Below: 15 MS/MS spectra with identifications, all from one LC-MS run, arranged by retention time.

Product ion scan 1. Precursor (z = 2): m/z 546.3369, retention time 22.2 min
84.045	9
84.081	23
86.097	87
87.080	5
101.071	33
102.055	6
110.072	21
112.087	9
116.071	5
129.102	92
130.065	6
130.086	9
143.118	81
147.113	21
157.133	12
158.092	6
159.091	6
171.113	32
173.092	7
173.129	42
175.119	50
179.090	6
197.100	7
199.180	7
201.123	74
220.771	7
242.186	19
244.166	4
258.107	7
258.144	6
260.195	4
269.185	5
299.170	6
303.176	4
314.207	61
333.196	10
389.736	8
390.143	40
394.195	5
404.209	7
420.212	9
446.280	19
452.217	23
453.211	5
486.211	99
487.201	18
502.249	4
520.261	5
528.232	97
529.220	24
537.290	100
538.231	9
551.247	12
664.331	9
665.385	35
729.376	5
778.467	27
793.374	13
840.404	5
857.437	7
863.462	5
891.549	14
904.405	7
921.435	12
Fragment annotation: y1 +R (175.119), y2 +Q (303.176), y4 +PH (537.290), y5 +K (665.385), y5(2+) (333.196), y6 +L (778.467), y6(2+) (389.736), y7 +L (891.549), y7(2+) (446.280), b2 +SL (201.123), b3 +L (314.207), y1-NH3 (158.092), y4-NH3 (520.261), a2 (173.129), Q-NH3 immonium (84.045), K-NH3 immonium (84.081), L/I immonium (86.097), Q immonium (101.071), H immonium (110.072), R-NH3 immonium (112.087)
Likeliest peptide: SLLLKPHQR
Match confidence: 99%
Molecular formula: C49H86N16O12 | Calculated mass: 1090.6611 Da | Source protein: Serine/threonine-protein kinase PLK1 (PLK1, P53350)
Another precursor seems to contribute: AVQEIM(ox)QEK (2+), giving y1 (147.113), b2 (171.113), b3 (299.170), y4 (551.247), y5 (664.331), y6 (793.374), y7 (921.435)

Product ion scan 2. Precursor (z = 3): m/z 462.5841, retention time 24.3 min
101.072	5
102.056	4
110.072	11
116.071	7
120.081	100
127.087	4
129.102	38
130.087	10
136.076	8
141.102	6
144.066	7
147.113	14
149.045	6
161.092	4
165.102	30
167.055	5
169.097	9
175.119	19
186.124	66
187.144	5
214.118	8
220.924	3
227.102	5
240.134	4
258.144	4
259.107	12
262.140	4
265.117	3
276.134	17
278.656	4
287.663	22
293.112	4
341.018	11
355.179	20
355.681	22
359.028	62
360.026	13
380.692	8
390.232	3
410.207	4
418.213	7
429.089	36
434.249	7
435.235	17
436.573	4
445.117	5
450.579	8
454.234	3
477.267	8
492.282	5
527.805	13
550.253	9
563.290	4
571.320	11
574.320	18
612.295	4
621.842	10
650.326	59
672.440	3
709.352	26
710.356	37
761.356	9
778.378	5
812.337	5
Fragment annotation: y1 +K (147.113), y6 (672.440), y9(2+) +SSH (492.282), y10(2+) +A (527.805), y11(2+) +S (571.320), y12(2+) +T (621.842), b1 +(ac)-T (144.066), y1-H2O (129.102), y1-NH3 (130.087), b2-H2O (227.102), a1 (116.071), H immonium (110.072)
Likeliest peptide: (ac)-TTSASSHLNKGIK
Match confidence: 90%
Molecular formula: C58H100N18O21 | Calculated mass: 1384.7310 Da | Source protein: Glutamine synthetase (GLUL, P15104)

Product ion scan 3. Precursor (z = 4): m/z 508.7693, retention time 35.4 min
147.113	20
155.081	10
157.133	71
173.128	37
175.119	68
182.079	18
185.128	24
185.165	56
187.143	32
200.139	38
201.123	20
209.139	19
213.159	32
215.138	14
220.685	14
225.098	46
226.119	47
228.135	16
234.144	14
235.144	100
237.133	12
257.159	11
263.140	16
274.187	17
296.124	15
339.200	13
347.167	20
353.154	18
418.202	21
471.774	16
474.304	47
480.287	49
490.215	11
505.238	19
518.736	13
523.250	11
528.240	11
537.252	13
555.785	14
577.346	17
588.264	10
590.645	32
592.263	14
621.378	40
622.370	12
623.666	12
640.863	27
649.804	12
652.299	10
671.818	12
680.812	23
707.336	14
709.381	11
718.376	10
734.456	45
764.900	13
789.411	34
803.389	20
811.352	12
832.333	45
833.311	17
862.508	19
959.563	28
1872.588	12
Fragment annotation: y1 +R (175.119), y2 +V (274.187), y4 +SI (474.304), y5 +F (621.378), y6 +L (734.456), y7 +Q (862.508), y8 +P (959.563), y8(2+) (480.287), y11(2+) +PSH (640.863), y12(2+) +H (709.381), y15(3+) +SHQ (590.645), y16(3+) +V (623.666), b2 +YV (263.140), b9(2+) (537.252), b11(2+) +PQ (649.804), y2-NH3 (257.159), y8-NH3(2+) (471.774), y13-NH3(2+) (764.900), b9-H2O(2+) (528.240), a2 (235.144), internal PQL (339.200), internal SHQH (490.215)
Likeliest peptide: YVSHQHPSHPQLFSIVR
Match confidence: 99%
Molecular formula: C93H138N28O24 | Calculated mass: 2031.0439 Da | Source protein: Folliculin (FLCN, Q8NFG4)

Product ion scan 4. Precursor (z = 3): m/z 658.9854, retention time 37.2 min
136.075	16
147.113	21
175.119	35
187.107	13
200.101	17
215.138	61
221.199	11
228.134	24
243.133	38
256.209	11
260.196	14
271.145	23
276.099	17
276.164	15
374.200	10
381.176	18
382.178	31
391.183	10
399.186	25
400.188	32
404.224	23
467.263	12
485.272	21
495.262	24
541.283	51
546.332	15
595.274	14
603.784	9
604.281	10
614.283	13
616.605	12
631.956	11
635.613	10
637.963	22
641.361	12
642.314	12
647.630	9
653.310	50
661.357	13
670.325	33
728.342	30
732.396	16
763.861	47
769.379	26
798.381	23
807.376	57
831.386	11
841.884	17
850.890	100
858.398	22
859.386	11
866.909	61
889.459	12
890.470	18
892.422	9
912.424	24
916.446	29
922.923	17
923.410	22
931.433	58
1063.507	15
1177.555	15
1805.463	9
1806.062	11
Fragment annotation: y1 +R (175.119), y2 +T (276.164), y3 +Q (404.224), y4 +H (541.283), y4(2+) (271.145), y5 +E (670.325), y6 +Q (798.381), y7 +N (912.424), y9(2+) +FF (603.784), y13(2+) (831.386), y14(2+) +A (866.909), y15(2+) +E (931.433), b2 +LE (243.133), b7 (769.379), b8 +F (916.446), b9 +F (1063.507), b10 +N (1177.555), b11(2+) +Q (653.310), y6-NH3(2+) (391.183), y9-NH3(2+) (595.274), y14-NH3(2+) (858.398), y15-NH3(2+) (922.923), b14-NH3(2+) (841.884), a2 (215.138), y9(2+) isotope (604.281)
Likeliest peptide: LEASRPDFFNQEHQTR
Match confidence: 99%
Molecular formula: C85H127N27O28 | Calculated mass: 1973.9344 Da | Source protein: Cytosolic iron-sulfur assembly component 3 (CIAO3, Q9H6Q4)

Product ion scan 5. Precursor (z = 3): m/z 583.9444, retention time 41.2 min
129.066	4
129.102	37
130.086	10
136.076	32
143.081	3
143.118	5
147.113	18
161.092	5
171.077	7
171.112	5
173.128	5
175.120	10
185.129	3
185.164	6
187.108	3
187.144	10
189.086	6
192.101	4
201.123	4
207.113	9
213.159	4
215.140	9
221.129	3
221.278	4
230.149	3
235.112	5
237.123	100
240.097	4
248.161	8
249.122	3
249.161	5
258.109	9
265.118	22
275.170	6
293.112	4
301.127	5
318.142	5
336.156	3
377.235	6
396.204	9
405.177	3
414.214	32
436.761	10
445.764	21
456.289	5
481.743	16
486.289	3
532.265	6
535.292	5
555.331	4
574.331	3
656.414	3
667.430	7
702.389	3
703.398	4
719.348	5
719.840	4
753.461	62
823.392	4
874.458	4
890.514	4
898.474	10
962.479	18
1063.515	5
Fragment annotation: y1 +K (147.113), y2 +T (248.161), y5 +HAV (555.331), y8 +PM(ox)Y (962.479), y8(2+) (481.743), y9 +T (1063.515), y9(2+) (532.265), b2 +TY (265.118), y1-H2O (129.102), y1-NH3 (130.086), y2-H2O (230.149), y4-NH3(2+) (201.123), y8-CH4SO (898.474), a2 (237.123), internal TSF (336.156), Y immonium (136.076)
Likeliest peptide: TYSTSFTPM(ox)YHAVTK
Match confidence: 90%
Molecular formula: C79H116N18O25S | Calculated mass: 1748.8080 Da | Source protein: Glutathione reductase, mitochondrial (GSR, P00390)

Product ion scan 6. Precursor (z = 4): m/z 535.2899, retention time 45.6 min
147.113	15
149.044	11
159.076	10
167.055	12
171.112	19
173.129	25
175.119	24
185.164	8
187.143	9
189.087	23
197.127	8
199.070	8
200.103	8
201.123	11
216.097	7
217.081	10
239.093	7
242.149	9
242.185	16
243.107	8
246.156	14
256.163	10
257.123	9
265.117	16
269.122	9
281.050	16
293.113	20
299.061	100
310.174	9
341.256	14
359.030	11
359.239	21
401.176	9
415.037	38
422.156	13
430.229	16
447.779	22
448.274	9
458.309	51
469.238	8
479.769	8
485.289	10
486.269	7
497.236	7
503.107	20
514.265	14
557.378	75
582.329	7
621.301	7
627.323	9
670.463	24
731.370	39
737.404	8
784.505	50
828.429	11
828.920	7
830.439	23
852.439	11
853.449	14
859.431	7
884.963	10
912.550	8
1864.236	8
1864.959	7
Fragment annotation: y1 +R (175.119), y5 (621.301), y14(2+) (828.429), y15(2+) +L (884.963), b2 +LG (171.112), b3 +A (242.149)
Likeliest peptide: LGAQLADLHLDNKKLGEM(ox)R
Match confidence: 90%
Molecular formula: C91H156N28O29S | Calculated mass: 2137.1314 Da | Source protein: Ketosamine-3-kinase (FN3KRP, Q9HA64)
Another precursor seems to contribute: ASQNLVVLAR (2+), giving b2 (159.076), y2 (246.156), y3 (359.239), b4 (401.176), y4 (458.309), y5 (557.378), y6 (670.463), y7 (784.505)

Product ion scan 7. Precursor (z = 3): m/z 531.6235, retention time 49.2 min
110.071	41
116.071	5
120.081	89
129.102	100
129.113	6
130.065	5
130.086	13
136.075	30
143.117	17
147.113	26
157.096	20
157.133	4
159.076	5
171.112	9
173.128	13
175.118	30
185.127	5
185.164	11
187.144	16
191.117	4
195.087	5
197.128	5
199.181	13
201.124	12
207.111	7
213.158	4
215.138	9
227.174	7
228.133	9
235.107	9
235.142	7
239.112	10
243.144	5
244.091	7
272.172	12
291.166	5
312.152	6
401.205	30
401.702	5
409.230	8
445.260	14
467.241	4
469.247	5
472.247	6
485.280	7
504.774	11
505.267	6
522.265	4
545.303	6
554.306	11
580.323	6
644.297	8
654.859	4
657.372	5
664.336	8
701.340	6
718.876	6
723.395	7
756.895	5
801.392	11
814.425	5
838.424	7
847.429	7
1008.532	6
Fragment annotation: y1 +R (175.118), y2 +P (272.172), y3 +H (409.230), y5 +WK (723.395), y6 +D (838.424), y7(2+) +V (469.247), y8 +A (1008.532), y8(2+) (504.774), y9(2+) +V (554.306), y12(2+) +ESI (718.876), b2 +GV (157.096), y9-H2O(2+) (545.303), a2 (129.102), H immonium (110.071), R immonium (129.113)
Likeliest peptide: GVESIVAVDWKHPR
Match confidence: 99%
Molecular formula: C72H113N21O20 | Calculated mass: 1591.8471 Da | Source protein: Eukaryotic translation initiation factor 2D (EIF2D, P41214)

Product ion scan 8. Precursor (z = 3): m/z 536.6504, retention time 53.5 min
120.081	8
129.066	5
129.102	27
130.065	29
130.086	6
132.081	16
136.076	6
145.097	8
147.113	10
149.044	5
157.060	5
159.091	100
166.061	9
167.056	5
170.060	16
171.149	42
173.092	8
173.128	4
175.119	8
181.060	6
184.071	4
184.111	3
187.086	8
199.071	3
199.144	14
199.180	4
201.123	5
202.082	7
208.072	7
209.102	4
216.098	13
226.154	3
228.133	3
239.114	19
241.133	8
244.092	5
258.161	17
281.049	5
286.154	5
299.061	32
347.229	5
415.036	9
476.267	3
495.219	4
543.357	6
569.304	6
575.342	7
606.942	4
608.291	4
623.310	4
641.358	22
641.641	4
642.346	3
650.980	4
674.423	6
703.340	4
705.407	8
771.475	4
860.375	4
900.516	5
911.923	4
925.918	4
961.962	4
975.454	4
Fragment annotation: y1 +K (147.113), y3 +SL (347.229), y4 +E (476.267), y5 +V (575.342), y12(2+) (641.358), y13(2+) +K (705.407), b2 +VV (199.144), y1-H2O (129.102), y1-NH3 (130.086), a2 (171.149)
Likeliest peptide: VVKPPGQDLVVESLK
Match confidence: 90%
Molecular formula: C73H126N18O22 | Calculated mass: 1606.9294 Da | Source protein: Coiled-coil domain-containing protein 138 (CCDC138, Q96M89)

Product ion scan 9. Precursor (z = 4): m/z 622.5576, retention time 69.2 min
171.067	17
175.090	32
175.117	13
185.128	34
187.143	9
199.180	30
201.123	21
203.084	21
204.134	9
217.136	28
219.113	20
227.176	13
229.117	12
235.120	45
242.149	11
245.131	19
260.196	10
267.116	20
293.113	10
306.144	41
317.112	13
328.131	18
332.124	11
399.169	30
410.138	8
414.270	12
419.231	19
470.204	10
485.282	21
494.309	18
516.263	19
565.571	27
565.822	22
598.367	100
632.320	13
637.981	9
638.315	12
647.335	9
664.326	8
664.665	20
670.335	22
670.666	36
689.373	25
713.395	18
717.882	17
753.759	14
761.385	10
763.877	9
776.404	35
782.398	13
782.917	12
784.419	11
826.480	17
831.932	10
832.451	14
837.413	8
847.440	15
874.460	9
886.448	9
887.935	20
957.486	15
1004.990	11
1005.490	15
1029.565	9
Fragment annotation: y2 +LK (260.196), y4 +PH (494.309), y7 +NMF (886.448), y8 +A (957.486), y13(2+) (763.877), y14(2+) +F (837.413), y15(2+) +T (887.935), y16(3+) +H (637.981), y17(2+) +P (1004.990), y17(3+) (670.335), b2 +LA (185.128), y16(3+) isotope (638.315), y17(3+) isotope (670.666), y17(2+) isotope (1005.490)
Likeliest peptide: LAYMPHTFFIGDHANMFPHLK
Match confidence: 90%
Molecular formula: C118H167N29O27S2 | Calculated mass: 2486.2028 Da | Source protein: UDP-N-acetylglucosamine--peptide N-acetylglucosaminyltransferase 110 kDa subunit (OGT, O15294)

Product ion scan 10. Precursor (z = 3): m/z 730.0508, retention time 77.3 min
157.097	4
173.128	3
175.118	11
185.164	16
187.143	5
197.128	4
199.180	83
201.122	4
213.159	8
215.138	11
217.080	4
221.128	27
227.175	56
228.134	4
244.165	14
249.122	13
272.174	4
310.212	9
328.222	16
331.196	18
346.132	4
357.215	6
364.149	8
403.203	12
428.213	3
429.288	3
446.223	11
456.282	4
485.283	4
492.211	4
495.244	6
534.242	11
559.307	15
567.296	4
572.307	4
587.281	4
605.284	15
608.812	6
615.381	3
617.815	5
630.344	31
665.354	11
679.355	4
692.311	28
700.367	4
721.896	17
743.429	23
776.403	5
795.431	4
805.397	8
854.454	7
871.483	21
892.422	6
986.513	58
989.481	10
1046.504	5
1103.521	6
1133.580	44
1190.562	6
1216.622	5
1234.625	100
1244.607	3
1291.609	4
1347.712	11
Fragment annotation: y1 +R (175.118), y4 +GNG (403.203), y5 +M (534.242), y6 +A (605.284), y7 +S (692.311), y8 +L (805.397), y9 +S (892.422), y10 +P (989.481), y10(2+) (495.244), y11 +G (1046.504), y12 +G (1103.521), y13 +S (1190.562), y14 +T (1291.609), b2 +LV (213.159), b4 +SG (357.215), b5 +V (456.282), a2 (185.164)
Likeliest peptide: LVSGVLGSALTSGGPSLSAMGNGR
Match confidence: 99%
Molecular formula: C91H158N28O32S | Calculated mass: 2187.1318 Da | Source protein: Lysine-specific demethylase 3B (KDM3B, Q7LBC6)

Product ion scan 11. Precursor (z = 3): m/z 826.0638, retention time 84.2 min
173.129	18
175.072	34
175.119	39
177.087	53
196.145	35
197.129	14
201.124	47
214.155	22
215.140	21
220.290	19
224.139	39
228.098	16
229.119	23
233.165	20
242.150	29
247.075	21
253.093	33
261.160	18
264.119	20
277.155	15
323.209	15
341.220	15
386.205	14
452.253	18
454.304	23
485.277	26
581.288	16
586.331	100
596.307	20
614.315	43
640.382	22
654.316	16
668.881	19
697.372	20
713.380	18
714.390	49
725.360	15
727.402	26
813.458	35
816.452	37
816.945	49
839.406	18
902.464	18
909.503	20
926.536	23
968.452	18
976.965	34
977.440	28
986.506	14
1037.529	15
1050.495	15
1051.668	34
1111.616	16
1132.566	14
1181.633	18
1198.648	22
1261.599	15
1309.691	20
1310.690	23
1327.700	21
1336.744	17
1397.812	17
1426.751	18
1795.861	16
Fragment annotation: y2 +SA (177.087), y3 +S (264.119), b2 +MD (247.075), b8 (902.464), b10 +TE (1132.566), b11 +E (1261.599), b17(2+) (976.965), b18(2+) +F (1050.495), b17-NH3(2+) (968.452)
Likeliest peptide: MDLTAKELTEEKESAFEFLSSA
Match confidence: 90%
Molecular formula: C108H170N24O40S | Calculated mass: 2475.1727 Da | Source protein: Malate dehydrogenase, cytoplasmic (MDH1, P40925)

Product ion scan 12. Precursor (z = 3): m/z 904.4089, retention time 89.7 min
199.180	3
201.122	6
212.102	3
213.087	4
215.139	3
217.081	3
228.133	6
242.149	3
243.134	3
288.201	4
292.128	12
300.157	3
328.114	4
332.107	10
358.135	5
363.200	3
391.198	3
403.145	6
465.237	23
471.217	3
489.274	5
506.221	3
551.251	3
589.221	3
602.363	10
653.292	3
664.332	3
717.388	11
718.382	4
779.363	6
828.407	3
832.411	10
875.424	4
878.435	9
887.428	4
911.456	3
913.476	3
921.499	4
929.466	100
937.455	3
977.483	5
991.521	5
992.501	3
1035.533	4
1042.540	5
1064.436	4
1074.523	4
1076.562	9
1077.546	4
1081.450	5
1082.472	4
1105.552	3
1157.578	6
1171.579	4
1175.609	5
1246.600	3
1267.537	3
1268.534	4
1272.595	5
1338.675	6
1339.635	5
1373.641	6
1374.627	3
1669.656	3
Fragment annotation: y2 +IR (288.201), y4 +NS (489.274), y5 +L (602.363), y6 +D (717.388), y7 +D (832.411), y8 +P (929.466), y8(2+) (465.237), y9 +I (1042.540), y10 +D (1157.578), y11 +D (1272.595), y12 +T (1373.641), b3 +AGY (292.128), b4 +V (391.198), b5 +D (506.221), b6 +F (653.292), b10 (1081.450), b11 +W (1267.537), b15 (1669.656), y8-H2O (911.456), b10-NH3 (1064.436), a4 (363.200), internal SI (201.122), internal PD (213.087), internal TD (217.081), internal LN (228.133), internal PDD (328.114), internal TDD (332.107), internal ATDD (403.145), b11 isotope (1268.534)
Likeliest peptide: AGYVDFENGQWATDDIPDDLNSIR
Match confidence: 99%
Molecular formula: C118H171N31O43 | Calculated mass: 2710.2147 Da | Source protein: Double-stranded RNA-specific adenosine deaminase (ADAR, P55265)

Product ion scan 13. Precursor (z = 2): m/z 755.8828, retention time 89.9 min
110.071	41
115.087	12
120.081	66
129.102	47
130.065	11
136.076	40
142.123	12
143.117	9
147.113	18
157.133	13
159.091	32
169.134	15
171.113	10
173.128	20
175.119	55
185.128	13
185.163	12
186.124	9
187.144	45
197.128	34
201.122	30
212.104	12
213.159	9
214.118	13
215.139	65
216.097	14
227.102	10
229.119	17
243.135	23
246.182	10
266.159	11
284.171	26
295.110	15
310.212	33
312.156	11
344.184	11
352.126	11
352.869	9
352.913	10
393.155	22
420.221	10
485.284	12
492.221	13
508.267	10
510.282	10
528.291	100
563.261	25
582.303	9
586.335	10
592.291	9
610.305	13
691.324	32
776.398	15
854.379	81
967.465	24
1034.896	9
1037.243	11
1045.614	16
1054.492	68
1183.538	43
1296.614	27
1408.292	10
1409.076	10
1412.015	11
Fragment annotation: y1 +R (175.119), y3 +CD (393.155), y4 +V (492.221), y5 +A (563.261), y6 +Q (691.324), y7 +Y (854.379), y8 +L (967.465), y9 +S (1054.492), y10 +E (1183.538), y11 +L (1296.614), b2 +LT (215.139), b2-H2O (197.128), b3-H2O (310.212), a2 (187.144), internal AV-CO (143.117), internal AV (171.113), internal SL-CO (173.128), internal SL (201.122), internal LE (243.135), Y immonium (136.076)
Likeliest peptide: LTLESLYQAVCDR
Match confidence: 99%
Molecular formula: C65H107N17O22S | Calculated mass: 1509.7497 Da | Source protein: Ubiquitin carboxyl-terminal hydrolase 4 (USP4, Q13107)

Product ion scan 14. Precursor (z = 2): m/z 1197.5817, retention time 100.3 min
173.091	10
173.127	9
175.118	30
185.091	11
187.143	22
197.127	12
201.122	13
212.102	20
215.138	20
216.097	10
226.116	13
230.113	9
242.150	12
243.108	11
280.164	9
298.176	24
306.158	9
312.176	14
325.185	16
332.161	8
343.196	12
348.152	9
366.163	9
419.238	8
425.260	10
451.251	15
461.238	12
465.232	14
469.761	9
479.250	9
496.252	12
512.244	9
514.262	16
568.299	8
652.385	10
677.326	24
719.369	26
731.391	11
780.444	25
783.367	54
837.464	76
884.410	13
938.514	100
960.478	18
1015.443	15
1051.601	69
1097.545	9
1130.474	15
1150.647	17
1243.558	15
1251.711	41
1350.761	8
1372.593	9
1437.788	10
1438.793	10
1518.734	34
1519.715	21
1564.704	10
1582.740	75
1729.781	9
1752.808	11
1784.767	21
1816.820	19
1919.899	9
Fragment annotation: y7 (783.367), y8 +T (884.410), y9 +M (1015.443), y10 +D (1130.474), y11 +L (1243.558), y12 +E (1372.593), y14 +PL (1582.740), y15 +F (1729.781), y16 +S (1816.820), b2 +IT (215.138), b4 +TY (479.250), y7-CH4SO (719.369), y14-CH4SO (1518.734), y14-H2O (1564.704), b2-H2O (197.127), b3-H2O (298.176), b4-H2O (461.238), a2 (187.143), a4 (451.251), internal TTY-H2O (348.152), internal TTY (366.163), internal TTYV (465.232)
Likeliest peptide: ITTYVSFPLELDMTPFM(ox)ASSK
Match confidence: 99%
Molecular formula: C109H168N22O34S2 | Calculated mass: 2393.1535 Da | Source protein: Ubiquitin carboxyl-terminal hydrolase 22 (USP22, Q9UPT9)

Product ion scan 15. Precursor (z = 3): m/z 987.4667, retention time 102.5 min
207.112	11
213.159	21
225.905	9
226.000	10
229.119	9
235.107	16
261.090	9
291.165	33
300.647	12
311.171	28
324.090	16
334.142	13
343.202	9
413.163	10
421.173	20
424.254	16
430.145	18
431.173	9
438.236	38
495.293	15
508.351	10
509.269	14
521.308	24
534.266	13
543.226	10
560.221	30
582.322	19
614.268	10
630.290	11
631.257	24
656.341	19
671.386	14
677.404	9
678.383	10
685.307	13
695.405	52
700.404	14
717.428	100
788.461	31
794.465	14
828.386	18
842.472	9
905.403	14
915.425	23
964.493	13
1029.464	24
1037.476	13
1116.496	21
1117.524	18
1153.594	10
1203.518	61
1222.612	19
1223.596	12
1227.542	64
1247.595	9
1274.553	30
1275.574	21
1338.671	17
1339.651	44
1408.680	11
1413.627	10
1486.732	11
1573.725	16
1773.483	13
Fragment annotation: y3 +GSK (291.165), y4 +F (438.236), y5 +A (509.269), y6 +F (656.341), y8 +GD (828.386), y9 +S (915.425), y10 +N (1029.464), y11 +S (1116.496), y12 +S (1203.518), y13 +A (1274.553), b2 +IV (213.159), b12 (1153.594), b16 (1573.725), b13-H2O (1222.612), internal FAD (334.142), internal SFAD (421.173)
Likeliest peptide: IVSFGFGSSTGLSFADLASSNSGDFAFGSK
Match confidence: 90%
Molecular formula: C133H194N32O45 | Calculated mass: 2959.3876 Da | Source protein: E3 SUMO-protein ligase RanBP2 (RANBP2, P49792)

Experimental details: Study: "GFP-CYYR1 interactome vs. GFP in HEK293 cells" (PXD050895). The sample is from Homo sapiens. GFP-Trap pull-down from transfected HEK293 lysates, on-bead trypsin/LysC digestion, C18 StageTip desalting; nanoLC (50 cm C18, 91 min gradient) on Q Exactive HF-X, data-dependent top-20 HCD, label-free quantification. Conditions of this sample: strain: HEK293; material: cell lysate; extract: GFP-Trap affinity pull-down. Enzyme: trypsin. Fragment spectra were generated by HCD and measured on Q Exactive HF-X.